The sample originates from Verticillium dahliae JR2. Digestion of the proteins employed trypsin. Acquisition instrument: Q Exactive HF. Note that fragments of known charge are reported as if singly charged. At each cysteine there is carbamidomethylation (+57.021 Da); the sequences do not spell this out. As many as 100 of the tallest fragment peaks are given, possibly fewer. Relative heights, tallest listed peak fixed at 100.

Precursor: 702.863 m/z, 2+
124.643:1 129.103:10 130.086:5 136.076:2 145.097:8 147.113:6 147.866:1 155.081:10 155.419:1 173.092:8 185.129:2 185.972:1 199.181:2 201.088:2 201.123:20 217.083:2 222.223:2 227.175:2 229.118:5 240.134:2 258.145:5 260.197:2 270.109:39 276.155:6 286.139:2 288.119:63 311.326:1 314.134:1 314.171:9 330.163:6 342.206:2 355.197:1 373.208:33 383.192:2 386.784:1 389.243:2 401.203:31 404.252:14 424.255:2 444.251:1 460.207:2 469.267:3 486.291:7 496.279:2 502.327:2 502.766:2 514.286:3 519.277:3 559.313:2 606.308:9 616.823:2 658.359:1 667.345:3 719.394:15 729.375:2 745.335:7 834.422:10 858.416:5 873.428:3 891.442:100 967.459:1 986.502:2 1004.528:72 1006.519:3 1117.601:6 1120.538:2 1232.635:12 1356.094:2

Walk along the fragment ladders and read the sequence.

The precursor at m/z 702.863, charge 2+, has a neutral mass of 1403.711 Da.

y ladder as read from the C-terminus, with water plus a proton (19.018) as the base:
y1 147.113: +128.095 = K
y2 276.155: +129.042 = E
y3 404.252: +128.097 = K
y4 519.277: +115.025 = D
y5 606.308: +87.031 = S
y6 719.394: +113.086 = L/I
y7 834.422: +115.028 = D
y8 891.442: +57.020 = G
y9 1004.528: +113.086 = L/I
y10 1117.601: +113.073 = L/I
y11 1232.635: +115.034 = D
Last y ion to MH+: 172.08 = a gap (could be A + T, in either order)

b series, read from the N-terminus, starting from a proton (1.007):
b2 173.092: +172.085 = a gap (could be A + T, in either order)
b3 288.119: +115.027 = D
b4 401.203: +113.084 = L/I
b5 514.286: +113.083 = L/I

Sequence with mass gaps: [172.085]DLLGDLSDKEK. L is written for L/I.

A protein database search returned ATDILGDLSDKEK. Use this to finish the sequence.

Gap 172.085 -> AT (172.085)
Peptide mass: 1403.714 Da (calculated).

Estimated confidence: 0.99
What each peak is: 147.113 [y1], 276.155 [y2], 404.252 [y3], 519.277 [y4], 606.308 [y5], 719.394 [y6], 834.422 [y7], 891.442 [y8], 1004.528 [y9], 502.766 [y9++], 1117.601 [y10], 559.313 [y10++], 1232.635 [y11], 616.823 [y11++], 667.345 [y12++], 173.092 [b2], 288.119 [b3], 401.203 [b4], 514.286 [b5], 129.103 [y1-H2O], 130.086 [y1-NH3], 258.145 [y2-H2O], 873.428 [y8-H2O], 155.081 [b2-H2O], 270.109 [b3-H2O], 383.192 [b4-H2O], 496.279 [b5-H2O], 145.097 [a2], 373.208 [a4], 486.291 [a5], 199.181 [internal IL-CO], 201.123 [internal LS], 217.083 [internal TD], 227.175 [internal IL], 229.118 [internal DI], 286.139 [internal LGD], 330.163 [internal TDI], 460.207 [internal SDKE]